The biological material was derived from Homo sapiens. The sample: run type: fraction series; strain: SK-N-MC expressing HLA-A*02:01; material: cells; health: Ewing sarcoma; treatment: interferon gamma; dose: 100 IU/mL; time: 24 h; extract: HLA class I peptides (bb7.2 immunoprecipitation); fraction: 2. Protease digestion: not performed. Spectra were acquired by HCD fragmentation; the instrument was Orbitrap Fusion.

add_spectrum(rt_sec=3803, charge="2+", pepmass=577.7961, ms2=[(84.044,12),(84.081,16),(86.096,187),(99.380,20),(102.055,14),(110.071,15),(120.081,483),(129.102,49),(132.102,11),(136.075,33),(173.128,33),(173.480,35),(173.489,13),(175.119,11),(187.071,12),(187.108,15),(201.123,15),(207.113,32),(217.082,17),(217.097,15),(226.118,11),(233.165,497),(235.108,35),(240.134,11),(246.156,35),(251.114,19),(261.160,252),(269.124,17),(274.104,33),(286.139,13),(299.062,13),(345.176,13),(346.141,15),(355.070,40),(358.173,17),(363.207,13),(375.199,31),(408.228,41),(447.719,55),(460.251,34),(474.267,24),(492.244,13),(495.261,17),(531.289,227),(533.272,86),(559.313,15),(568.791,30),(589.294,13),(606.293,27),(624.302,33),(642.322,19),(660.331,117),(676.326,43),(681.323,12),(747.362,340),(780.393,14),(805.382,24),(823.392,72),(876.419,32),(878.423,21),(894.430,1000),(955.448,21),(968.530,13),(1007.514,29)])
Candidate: FIFSEGVERA (0.99)
Chemical formula: C53H79N13O16
Monoisotopic mass: 1153.5768 Da
Intensity explained: 85%
Cleavages seen: 9 of 9
Protein match: Zinc transporter 7 (SLC30A7, Q8NEW0)
Position in protein: 121-130
Taxon: Homo sapiens
Ion assignments: 894.43 = y8+, 233.17 = a2+, 120.08 = immonium F, 747.36 = y7+, 261.16 = b2+, 531.29 = y5+, 86.10 = immonium L/I, 660.33 = y6+, 533.27 = b9++, 447.72 = y8++, 408.23 = b3+, 246.16 = y2+, 235.11 = int FS, 274.10 = int SEG, 624.30 = b5+, 207.11 = int FS-CO, 876.42 = y8-H2O+, 375.20 = y3+, 568.79 = p-H2O++, 1007.51 = y9+, 606.29 = b5-H2O+, 474.27 = y4+, 642.32 = y6-H2O+, 495.26 = b4+, 358.17 = y3-NH3+, 217.08 = int SE, 217.10 = int FS-H2O, 102.06 = immonium E, 780.39 = b7+, 286.14 = int EGV, 187.07 = int EG, 84.04 = immonium E-H2O, 681.32 = b6+